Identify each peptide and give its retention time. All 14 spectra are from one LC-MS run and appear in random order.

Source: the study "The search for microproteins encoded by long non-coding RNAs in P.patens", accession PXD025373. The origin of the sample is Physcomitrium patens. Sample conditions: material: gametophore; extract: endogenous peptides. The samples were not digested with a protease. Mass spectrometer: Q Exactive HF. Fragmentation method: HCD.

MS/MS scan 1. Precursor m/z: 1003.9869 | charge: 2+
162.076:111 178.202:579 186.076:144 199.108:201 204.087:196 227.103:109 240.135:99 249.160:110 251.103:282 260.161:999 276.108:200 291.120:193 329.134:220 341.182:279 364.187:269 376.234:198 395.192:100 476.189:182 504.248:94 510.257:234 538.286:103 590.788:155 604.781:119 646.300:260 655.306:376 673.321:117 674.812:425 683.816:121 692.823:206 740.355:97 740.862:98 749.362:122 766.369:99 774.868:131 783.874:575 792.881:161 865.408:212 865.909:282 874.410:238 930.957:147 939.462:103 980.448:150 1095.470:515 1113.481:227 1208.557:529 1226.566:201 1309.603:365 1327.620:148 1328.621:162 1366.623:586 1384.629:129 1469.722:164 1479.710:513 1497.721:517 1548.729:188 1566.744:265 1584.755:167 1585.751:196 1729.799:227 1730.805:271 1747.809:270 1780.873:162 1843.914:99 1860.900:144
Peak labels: 260.161 is y2, 510.257 is y4, 1780.873 is y17, 939.462 is y18++, 227.103 is b2, 1113.481 is b11, 1226.566 is b12, 1327.620 is b13, 1384.629 is b14, 692.823 is b14++, 1497.721 is b15, 749.362 is b15++, 1584.755 is b16, 792.881 is b16++, 1747.809 is b17, 874.410 is b17++, 1860.900 is b18, 930.957 is b18++, 980.448 is b10-H2O, 1095.470 is b11-H2O, 1208.557 is b12-H2O, 604.781 is b12-H2O++, 1309.603 is b13-H2O, 655.306 is b13-H2O++, 1366.623 is b14-H2O, 683.816 is b14-H2O++, 1479.710 is b15-H2O, 740.355 is b15-H2O++, 1566.744 is b16-H2O, 783.874 is b16-H2O++, 1729.799 is b17-H2O, 1730.805 is b17-NH3, 865.408 is b17-H2O++, 199.108 is a2, 1469.722 is a15, 251.103 is SY internal, 364.187 is ISY internal, 740.862 is b15-H2O++ isotope, 865.909 is b17-H2O++ isotope, 1328.621 is b13 isotope, 1585.751 is b16 isotope
Peptide: EPPSSGDRATDITGISYIQ (very strong, 99%)
Elution time: 49.1 minutes

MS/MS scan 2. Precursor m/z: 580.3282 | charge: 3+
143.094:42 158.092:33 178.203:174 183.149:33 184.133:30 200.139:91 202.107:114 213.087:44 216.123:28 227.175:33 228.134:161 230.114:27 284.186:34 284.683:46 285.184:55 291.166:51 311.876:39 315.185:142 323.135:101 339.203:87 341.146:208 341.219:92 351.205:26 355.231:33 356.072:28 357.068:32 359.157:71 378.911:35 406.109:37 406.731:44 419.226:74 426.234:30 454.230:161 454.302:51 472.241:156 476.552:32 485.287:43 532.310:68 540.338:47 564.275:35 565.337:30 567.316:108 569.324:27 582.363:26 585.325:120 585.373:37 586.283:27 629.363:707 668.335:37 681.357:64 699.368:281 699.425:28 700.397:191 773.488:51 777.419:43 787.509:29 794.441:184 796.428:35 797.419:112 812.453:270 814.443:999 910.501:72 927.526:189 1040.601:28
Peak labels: 291.166 is y3, 419.226 is y4, 532.310 is y5, 629.363 is y6, 315.185 is y6++, 700.397 is y7, 814.443 is y8, 927.526 is y9, 359.157 is b3, 472.241 is b4, 585.325 is b5, 699.368 is b6, 812.453 is b7, 796.428 is y8-H2O, 797.419 is y8-NH3, 910.501 is y9-NH3, 213.087 is b2-H2O, 341.146 is b3-H2O, 454.230 is b4-H2O, 567.316 is b5-H2O, 681.357 is b6-H2O, 794.441 is b7-H2O, 200.139 is IN-CO internal, 227.175 is LI internal, 228.134 is IN internal, 230.114 is TQ internal, 339.203 is PLQ internal, 341.219 is LIN internal, 454.302 is LINI internal
Peptide: ETQLINIINAPLQGSK (very strong, 99%)
Elution time: 62.3 minutes

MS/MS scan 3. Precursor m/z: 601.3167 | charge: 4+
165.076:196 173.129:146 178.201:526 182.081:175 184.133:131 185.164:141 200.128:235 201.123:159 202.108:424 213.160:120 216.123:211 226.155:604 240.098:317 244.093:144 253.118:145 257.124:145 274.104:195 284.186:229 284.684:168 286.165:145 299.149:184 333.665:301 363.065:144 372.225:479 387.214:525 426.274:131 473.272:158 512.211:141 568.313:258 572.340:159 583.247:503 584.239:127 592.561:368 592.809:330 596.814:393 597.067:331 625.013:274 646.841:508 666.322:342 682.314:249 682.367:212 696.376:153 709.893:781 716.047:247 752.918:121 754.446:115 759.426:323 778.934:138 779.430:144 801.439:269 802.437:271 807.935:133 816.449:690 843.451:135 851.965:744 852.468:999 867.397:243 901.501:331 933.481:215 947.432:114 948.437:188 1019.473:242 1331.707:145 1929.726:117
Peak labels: 372.225 is y3, 473.272 is y4, 572.340 is y5, 802.437 is y7, 709.893 is y12++, 759.426 is y13++, 816.449 is y14++, 851.965 is y15++, 568.313 is y15+++, 901.501 is y16++, 625.013 is y17+++, 682.367 is y19+++, 716.047 is y20+++, 257.124 is b2, 807.935 is y14-NH3++, 843.451 is y15-NH3++, 240.098 is b2-NH3, 512.211 is b5-H2O, 583.247 is b6-H2O, 682.314 is b7-H2O, 867.397 is b9-H2O, 596.814 is precursor-H2O++++, 173.129 is TV-CO internal, 201.123 is TV internal, 226.155 is PK internal, 244.093 is GDA internal, 274.104 is TGD internal, 426.274 is VTPK internal, 597.067 is precursor-H2O++++ isotope, 852.468 is y15++ isotope
Peptide: QQTGDAVANVFNRAKETVTPKQ (very strong, 99%)
Elution time: 50.3 minutes

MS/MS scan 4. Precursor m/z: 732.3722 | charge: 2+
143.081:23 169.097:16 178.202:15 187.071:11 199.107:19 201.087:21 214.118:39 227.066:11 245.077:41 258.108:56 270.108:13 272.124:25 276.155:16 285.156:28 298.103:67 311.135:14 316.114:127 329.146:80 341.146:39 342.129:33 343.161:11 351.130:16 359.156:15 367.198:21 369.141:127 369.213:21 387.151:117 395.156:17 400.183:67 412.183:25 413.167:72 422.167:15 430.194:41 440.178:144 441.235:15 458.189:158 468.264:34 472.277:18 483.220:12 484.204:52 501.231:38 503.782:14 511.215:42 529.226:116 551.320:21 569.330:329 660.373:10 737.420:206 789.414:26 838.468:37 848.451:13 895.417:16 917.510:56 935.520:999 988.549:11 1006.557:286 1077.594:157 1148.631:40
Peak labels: 276.155 is y2, 472.277 is y4, 569.330 is y5, 737.420 is y7, 369.213 is y7++, 838.468 is y8, 935.520 is y9, 468.264 is y9++, 1006.557 is y10, 503.782 is y10++, 1077.594 is y11, 1148.631 is y12, 245.077 is b2, 316.114 is b3, 387.151 is b4, 458.189 is b5, 529.226 is b6, 895.417 is b10, 551.320 is y5-H2O, 917.510 is y9-H2O, 988.549 is y10-H2O, 227.066 is b2-H2O, 298.103 is b3-H2O, 369.141 is b4-H2O, 440.178 is b5-H2O, 511.215 is b6-H2O, 359.156 is a4, 430.194 is a5, 501.231 is a6, 143.081 is AA internal, 169.097 is AP internal, 187.071 is DA internal, 199.107 is PT internal, 214.118 is AAA internal, 258.108 is DAA internal, 285.156 is AAAA internal, 329.146 is DAAA internal, 367.198 is APTP internal
Peptide: EDAAAAPTPAPPVEK (very strong, 99%)
Elution time: 20.9 minutes

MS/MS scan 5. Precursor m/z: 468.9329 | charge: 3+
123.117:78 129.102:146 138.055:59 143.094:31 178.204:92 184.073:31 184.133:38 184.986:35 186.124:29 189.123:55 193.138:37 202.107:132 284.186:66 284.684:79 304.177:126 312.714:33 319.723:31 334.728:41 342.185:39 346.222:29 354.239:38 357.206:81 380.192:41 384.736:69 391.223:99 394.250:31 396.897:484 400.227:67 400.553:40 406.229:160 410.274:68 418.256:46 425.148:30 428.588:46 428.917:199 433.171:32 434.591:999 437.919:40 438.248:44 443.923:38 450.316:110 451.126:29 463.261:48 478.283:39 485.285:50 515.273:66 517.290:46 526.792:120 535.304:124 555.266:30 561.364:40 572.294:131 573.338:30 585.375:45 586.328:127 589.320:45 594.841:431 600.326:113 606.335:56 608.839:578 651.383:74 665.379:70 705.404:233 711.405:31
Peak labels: 189.123 is y2, 606.335 is y5, 705.404 is y6, 304.177 is b2, 515.273 is b4, 572.294 is b5, 478.283 is b8++, 535.304 is b9++, 608.839 is b10++, 665.379 is b11++, 555.266 is b5-NH3, 342.185 is b6-NH3++, 391.223 is b7-H2O++, 526.792 is b9-NH3++, 600.326 is b10-NH3++, 463.261 is precursor-NH3+++, 517.290 is VRNF internal
Peptide: RFPNGKVRNFLG (very strong, 99%)
Elution time: 34.8 minutes

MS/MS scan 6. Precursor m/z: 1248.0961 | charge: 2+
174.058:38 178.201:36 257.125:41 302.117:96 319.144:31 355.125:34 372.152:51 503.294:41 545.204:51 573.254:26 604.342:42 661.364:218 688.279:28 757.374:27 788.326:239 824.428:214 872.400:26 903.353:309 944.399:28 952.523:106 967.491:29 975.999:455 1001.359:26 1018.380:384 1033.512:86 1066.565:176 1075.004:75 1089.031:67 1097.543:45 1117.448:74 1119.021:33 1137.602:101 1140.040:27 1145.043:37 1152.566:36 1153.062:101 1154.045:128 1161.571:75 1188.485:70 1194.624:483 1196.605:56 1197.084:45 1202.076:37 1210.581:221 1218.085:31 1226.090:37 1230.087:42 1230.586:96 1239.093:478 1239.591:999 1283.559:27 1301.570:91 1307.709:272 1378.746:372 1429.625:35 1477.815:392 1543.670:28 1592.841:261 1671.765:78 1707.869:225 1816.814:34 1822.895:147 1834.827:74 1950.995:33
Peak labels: 503.294 is y5, 604.342 is y6, 661.364 is y7, 824.428 is y8, 952.523 is y9, 1066.565 is y10, 1137.602 is y11, 1194.624 is y12, 1307.709 is y13, 1378.746 is y14, 1477.815 is y15, 1592.841 is y16, 1707.869 is y17, 1822.895 is y18, 1950.995 is y19, 975.999 is y19++, 1033.512 is y20++, 1097.543 is y21++, 1161.571 is y22++, 174.058 is b1, 302.117 is b2, 545.204 is b4, 788.326 is b6, 903.353 is b7, 1018.380 is b8, 1117.448 is b9, 1188.485 is b10, 1301.570 is b11, 1429.625 is b13, 1543.670 is b14, 1671.765 is b15, 1834.827 is b16, 1075.004 is b19++, 1154.045 is b21++, 1210.581 is b22++, 967.491 is y19-NH3++, 1089.031 is y21-NH3++, 1152.566 is y22-H2O++, 1153.062 is y22-NH3++, 1001.359 is b8-NH3, 1283.559 is b11-H2O, 1816.814 is b16-H2O, 1145.043 is b21-H2O++, 1202.076 is b22-NH3++, 1239.093 is precursor-H2O++, 1239.591 is precursor-NH3++, 257.125 is QQ internal, 372.152 is QQD internal
Peptide: [+42.0106]-MQQDKDDDVALGANKYGTRSALG (very strong, 99%)
Elution time: 40.4 minutes

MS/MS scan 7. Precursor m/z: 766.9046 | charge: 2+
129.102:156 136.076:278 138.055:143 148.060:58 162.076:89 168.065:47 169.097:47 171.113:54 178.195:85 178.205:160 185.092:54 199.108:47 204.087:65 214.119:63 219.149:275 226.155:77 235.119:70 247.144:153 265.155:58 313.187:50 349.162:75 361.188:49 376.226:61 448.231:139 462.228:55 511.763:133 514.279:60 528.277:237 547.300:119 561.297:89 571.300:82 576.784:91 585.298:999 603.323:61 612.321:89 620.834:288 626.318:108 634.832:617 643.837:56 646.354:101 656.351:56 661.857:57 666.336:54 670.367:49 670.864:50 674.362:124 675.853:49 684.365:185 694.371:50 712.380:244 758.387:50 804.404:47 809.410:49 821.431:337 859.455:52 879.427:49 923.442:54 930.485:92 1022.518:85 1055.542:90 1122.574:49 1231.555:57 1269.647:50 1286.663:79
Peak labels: 265.155 is y2, 712.380 is y6, 859.455 is y7, 930.485 is y8, 1286.663 is y11, 643.837 is y11++, 247.144 is b2, 361.188 is b3, 603.323 is b5, 674.362 is b6, 821.431 is b7, 1055.542 is b9, 528.277 is b9++, 585.298 is b10++, 634.832 is b11++, 684.365 is b12++, 1269.647 is y11-NH3, 656.351 is b6-H2O, 804.404 is b7-NH3, 576.784 is b10-NH3++, 626.318 is b11-NH3++, 675.853 is b12-NH3++, 219.149 is a2, 758.387 is precursor-NH3++, 214.119 is VN internal, 235.119 is PH internal, 313.187 is NVV internal, 349.162 is PHN internal, 448.231 is PHNV internal, 547.300 is PHNVV internal
Peptide: FVNNKAFPHNVVF (very strong, 99%)
Elution time: 50.7 minutes

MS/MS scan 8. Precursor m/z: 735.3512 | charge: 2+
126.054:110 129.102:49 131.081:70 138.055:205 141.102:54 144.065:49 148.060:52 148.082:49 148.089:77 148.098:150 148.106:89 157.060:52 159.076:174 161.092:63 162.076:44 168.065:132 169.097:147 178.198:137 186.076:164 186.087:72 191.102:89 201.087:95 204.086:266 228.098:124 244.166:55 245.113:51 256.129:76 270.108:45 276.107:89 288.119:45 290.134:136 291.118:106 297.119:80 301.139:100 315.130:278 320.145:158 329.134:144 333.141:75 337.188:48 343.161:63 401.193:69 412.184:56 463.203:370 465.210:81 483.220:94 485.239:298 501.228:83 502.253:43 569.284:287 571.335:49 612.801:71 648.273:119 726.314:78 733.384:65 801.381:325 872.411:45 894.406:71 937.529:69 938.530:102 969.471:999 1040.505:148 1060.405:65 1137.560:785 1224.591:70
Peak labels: 244.166 is y2, 502.253 is y4, 801.381 is y7, 401.193 is y7++, 872.411 is y8, 969.471 is y9, 485.239 is y9++, 1040.505 is y10, 1137.560 is y11, 569.284 is y11++, 1224.591 is y12, 612.801 is y12++, 159.076 is b2, 333.141 is b4, 501.228 is b6, 129.102 is y1-H2O, 228.098 is b3-H2O, 315.130 is b4-H2O, 412.184 is b5-H2O, 483.220 is b6-H2O, 131.081 is a2, 141.102 is PA-CO internal, 169.097 is PA internal, 201.087 is AE internal, 256.129 is SPA internal, 337.188 is PAPA internal, 343.161 is ASSP internal
Peptide: SASSPAPAPMAEEPK (very strong, 99%)
Elution time: 20.8 minutes

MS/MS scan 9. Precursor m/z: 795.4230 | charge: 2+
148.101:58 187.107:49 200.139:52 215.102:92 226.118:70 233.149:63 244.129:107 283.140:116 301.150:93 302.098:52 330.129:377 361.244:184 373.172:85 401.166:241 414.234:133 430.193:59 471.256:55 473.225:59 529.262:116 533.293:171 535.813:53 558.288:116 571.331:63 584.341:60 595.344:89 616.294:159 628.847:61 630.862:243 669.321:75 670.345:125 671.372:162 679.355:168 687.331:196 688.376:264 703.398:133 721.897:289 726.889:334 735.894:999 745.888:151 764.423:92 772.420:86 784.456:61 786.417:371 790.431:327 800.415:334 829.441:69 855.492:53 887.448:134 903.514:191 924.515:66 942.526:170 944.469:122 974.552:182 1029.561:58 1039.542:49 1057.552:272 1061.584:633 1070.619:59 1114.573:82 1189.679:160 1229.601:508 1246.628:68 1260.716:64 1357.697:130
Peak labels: 233.149 is y2, 361.244 is y3, 533.293 is y5, 703.398 is y7, 790.431 is y8, 903.514 is y9, 974.552 is y10, 1061.584 is y11, 1189.679 is y12, 595.344 is y12++, 1260.716 is y13, 630.862 is y13++, 688.376 is y14++, 745.888 is y15++, 215.102 is b2, 330.129 is b3, 401.166 is b4, 529.262 is b5, 616.294 is b6, 687.331 is b7, 800.415 is b8, 887.448 is b9, 944.469 is b10, 1057.552 is b11, 1114.573 is b12, 1229.601 is b13, 1357.697 is b14, 679.355 is b14++, 735.894 is b15++, 772.420 is y8-H2O, 669.321 is b7-H2O, 1039.542 is b11-H2O, 670.345 is b14-H2O++, 726.889 is b15-H2O++, 187.107 is a2, 373.172 is a4, 1029.561 is a11, 786.417 is precursor-H2O++, 200.139 is AK internal, 244.129 is DK internal, 301.150 is GDK internal, 302.098 is DDA internal, 414.234 is LGDK internal, 430.193 is DDAK internal
Peptide: VDDAKSALSGLGDKLT (very strong, 99%)
Elution time: 45.9 minutes

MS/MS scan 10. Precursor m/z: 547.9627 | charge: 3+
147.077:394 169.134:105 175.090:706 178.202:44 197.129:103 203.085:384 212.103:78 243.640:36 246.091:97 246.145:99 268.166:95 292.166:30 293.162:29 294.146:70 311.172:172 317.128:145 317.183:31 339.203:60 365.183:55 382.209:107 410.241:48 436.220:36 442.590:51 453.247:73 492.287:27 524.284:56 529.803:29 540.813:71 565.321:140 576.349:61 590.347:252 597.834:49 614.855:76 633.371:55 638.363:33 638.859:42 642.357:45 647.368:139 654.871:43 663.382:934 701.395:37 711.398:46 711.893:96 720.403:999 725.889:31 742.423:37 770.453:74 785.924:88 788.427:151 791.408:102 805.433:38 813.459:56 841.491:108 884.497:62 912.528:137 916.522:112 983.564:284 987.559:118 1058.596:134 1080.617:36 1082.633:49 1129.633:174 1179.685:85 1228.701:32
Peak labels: 147.077 is y1, 246.145 is y2, 317.183 is y3, 701.395 is y7, 788.427 is y8, 916.522 is y9, 987.559 is y10, 1058.596 is y11, 529.803 is y11++, 1129.633 is y12, 565.321 is y12++, 1228.701 is y13, 614.855 is y13++, 663.382 is y14++, 442.590 is y14+++, 720.403 is y15++, 785.924 is y16++, 524.284 is y16+++, 203.085 is b2, 317.128 is b3, 654.871 is y14-NH3++, 711.398 is y15-H2O++, 711.893 is y15-NH3++, 175.090 is a2, 169.134 is PV-CO internal, 197.129 is PV internal, 212.103 is NP internal, 246.091 is MN internal, 268.166 is PVA internal, 311.172 is NPV internal, 339.203 is PVAA internal, 382.209 is NPVA internal, 410.241 is PVAAA internal
Peptide: AMNPVAAAKSKAGQAVQ (very strong, 99%)
Elution time: 28.1 minutes

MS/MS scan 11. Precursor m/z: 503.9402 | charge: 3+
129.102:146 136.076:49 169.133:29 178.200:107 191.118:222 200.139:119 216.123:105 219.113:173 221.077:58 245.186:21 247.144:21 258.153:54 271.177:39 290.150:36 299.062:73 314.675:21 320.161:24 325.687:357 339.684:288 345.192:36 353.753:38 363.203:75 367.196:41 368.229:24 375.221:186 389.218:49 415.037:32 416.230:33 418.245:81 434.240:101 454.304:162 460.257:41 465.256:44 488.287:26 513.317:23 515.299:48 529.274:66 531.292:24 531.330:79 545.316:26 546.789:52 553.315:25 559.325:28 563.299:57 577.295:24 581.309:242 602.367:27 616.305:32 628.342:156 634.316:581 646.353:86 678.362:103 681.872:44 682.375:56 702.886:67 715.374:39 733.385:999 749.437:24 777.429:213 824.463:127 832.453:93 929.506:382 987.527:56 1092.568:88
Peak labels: 221.077 is y2, 577.295 is y5, 634.316 is y6, 733.385 is y7, 367.196 is y7++, 832.453 is y8, 929.506 is y9, 465.256 is y9++, 1092.568 is y10, 546.789 is y10++, 646.353 is y12++, 681.872 is y13++, 219.113 is b2, 290.150 is b3, 418.245 is b4, 581.309 is b5, 678.362 is b6, 339.684 is b6++, 777.429 is b7, 389.218 is b7++, 545.316 is b10++, 702.886 is b13++, 616.305 is y6-H2O, 715.374 is y7-H2O, 563.299 is b5-H2O, 191.118 is a2, 553.315 is a5, 749.437 is a7, 200.139 is AK internal, 271.177 is AAK internal, 363.203 is AKY internal, 434.240 is AAKY internal, 460.257 is AKYP internal, 488.287 is KYPV internal, 136.076 is immonium Y, 682.375 is y13++ isotope
Peptide: FAAKYPVVGRVTDS (very strong, 99%)
Elution time: 37.0 minutes

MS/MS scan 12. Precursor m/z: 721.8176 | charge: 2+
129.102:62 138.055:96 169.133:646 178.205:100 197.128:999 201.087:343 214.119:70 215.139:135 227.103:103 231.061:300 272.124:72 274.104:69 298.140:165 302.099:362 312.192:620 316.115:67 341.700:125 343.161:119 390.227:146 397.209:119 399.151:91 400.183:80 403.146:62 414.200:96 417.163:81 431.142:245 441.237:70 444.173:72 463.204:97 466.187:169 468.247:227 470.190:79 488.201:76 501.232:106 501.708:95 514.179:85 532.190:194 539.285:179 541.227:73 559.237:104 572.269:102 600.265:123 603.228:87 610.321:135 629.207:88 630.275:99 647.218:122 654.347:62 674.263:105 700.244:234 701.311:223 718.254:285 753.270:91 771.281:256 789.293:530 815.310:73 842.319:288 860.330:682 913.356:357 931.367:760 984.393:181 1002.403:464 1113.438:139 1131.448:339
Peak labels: 215.139 is y2, 312.192 is y3, 441.237 is y4, 654.347 is y7, 231.061 is b2, 302.099 is b3, 431.142 is b4, 532.190 is b5, 647.218 is b6, 718.254 is b7, 789.293 is b8, 860.330 is b9, 931.367 is b10, 1002.403 is b11, 1131.448 is b12, 197.128 is y2-H2O, 514.179 is b5-H2O, 629.207 is b6-H2O, 700.244 is b7-H2O, 771.281 is b8-H2O, 842.319 is b9-H2O, 913.356 is b10-H2O, 984.393 is b11-H2O, 1113.438 is b12-H2O, 274.104 is a3, 403.146 is a4, 201.087 is AE internal, 214.119 is AAA internal, 227.103 is EP internal, 272.124 is AAE internal, 298.140 is AEP internal, 316.115 is DAE internal, 343.161 is AAAE internal, 397.209 is AEPV internal, 417.163 is DAET internal
Peptide: DDAETDAAAAAEPVP (very strong, 99%)
Elution time: 36.1 minutes

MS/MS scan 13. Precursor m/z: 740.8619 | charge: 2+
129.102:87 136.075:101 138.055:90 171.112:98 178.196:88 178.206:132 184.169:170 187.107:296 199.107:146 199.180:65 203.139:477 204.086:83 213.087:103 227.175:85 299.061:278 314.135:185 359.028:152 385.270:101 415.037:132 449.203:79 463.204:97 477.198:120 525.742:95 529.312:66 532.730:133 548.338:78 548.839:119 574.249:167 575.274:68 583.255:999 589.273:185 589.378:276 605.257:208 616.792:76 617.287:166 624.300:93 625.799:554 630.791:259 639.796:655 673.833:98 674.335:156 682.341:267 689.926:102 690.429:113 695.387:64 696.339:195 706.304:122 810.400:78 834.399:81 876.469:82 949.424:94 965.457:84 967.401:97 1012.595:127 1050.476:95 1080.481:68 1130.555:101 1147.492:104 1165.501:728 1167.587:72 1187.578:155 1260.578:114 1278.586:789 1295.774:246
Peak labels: 203.139 is y2, 876.469 is y8, 1167.587 is y10, 199.107 is b2, 314.135 is b3, 477.198 is b4, 605.257 is b5, 706.304 is b6, 834.399 is b7, 949.424 is b8, 1050.476 is b9, 525.742 is b9++, 1165.501 is b10, 583.255 is b10++, 1278.586 is b11, 639.796 is b11++, 696.339 is b12++, 1147.492 is b10-H2O, 574.249 is b10-H2O++, 1260.578 is b11-H2O, 630.791 is b11-H2O++, 171.112 is a2, 449.203 is a4, 199.180 is IL-CO internal, 213.087 is PD internal, 227.175 is IL internal, 136.075 is immonium Y
Peptide: TPDYQTKDTDILA (very strong, 99%)
Elution time: 37.5 minutes

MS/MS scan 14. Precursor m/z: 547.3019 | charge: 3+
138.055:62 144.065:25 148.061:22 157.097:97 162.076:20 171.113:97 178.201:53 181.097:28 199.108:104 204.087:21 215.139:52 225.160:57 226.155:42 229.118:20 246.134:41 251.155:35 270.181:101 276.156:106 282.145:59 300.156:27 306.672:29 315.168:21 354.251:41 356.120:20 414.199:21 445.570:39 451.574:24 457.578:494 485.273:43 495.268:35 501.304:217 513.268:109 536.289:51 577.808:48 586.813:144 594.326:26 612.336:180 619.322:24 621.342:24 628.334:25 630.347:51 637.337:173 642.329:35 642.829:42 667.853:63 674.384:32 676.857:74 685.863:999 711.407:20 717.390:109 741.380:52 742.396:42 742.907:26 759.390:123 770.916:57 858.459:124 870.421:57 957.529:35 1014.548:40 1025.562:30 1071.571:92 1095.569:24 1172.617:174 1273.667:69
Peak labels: 148.061 is y1, 276.156 is y2, 501.304 is y4, 251.155 is y4++, 630.347 is y5, 759.390 is y6, 858.459 is y7, 957.529 is y8, 1014.548 is y9, 1071.571 is y10, 536.289 is y10++, 1172.617 is y11, 586.813 is y11++, 1273.667 is y12, 637.337 is y12++, 685.863 is y13++, 457.578 is y13+++, 770.916 is y15++, 157.097 is b2, 270.181 is b3, 612.336 is y5-H2O, 306.672 is y5-H2O++, 741.380 is y6-H2O, 577.808 is y11-H2O++, 628.334 is y12-H2O++, 676.857 is y13-H2O++, 171.113 is GL internal, 181.097 is PT-H2O internal, 199.108 is PT internal, 226.155 is PK internal, 229.118 is VE internal, 282.145 is PTT-H2O internal, 300.156 is PTT internal, 315.168 is TGGV internal, 354.251 is PKK internal, 414.199 is PTTGG internal, 513.268 is PTTGGV internal
Peptide: VGLPTTGGVVEEPKKE (very strong, 99%)
Elution time: 31.0 minutes